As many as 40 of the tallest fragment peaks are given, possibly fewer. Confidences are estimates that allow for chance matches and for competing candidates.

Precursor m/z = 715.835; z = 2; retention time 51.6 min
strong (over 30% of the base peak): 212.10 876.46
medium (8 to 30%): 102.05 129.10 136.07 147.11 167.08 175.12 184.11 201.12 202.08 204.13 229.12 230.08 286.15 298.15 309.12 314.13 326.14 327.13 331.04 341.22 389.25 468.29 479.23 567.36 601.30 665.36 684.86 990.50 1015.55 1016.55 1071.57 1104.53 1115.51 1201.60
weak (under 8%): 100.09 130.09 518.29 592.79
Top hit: NDPNNPNFETLR - very strong, 99%
Cleavages seen: 8 of 11
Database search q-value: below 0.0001
Residues the ladder does not order: N1-D2, P6-N7, T10-L11
Annotated peaks: 102.05: Imm-E | 175.12: y1 | 184.11: int. PN-28 | 202.08: a2 | 212.10: int. PN | 230.08: b2 | 309.12: b3-18 | 326.14: int. PNN | 327.13: b3 | 389.25: y3 | 518.29: y4 | 592.79: y10-17(2+) | 601.30: y10(2+) | 665.36: y5 | 876.46: y7 | 990.50: y8 | 1104.53: y9 | 1201.60: y10

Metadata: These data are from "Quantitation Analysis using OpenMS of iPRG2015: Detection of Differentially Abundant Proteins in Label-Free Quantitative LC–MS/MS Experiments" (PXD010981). Species: Saccharomyces cerevisiae. Benchmark study testing how statistical analysis affects the detection of differentially abundant proteins in label-free LC-MS/MS. Four samples with a constant yeast tryptic digest background were spiked with six proteins at different known amounts, and each sample was analysed in three acquisitions. This project holds the OpenMS analysis exported to mzTab. Sample details: strain: S288c (ATCC 204508); material: tryptic digest of whole cells with spiked-in protein digests; spike-in mixture: sample 1. The proteins underwent trypsin digestion. Which instrument and fragmentation? Q Exactive and HCD.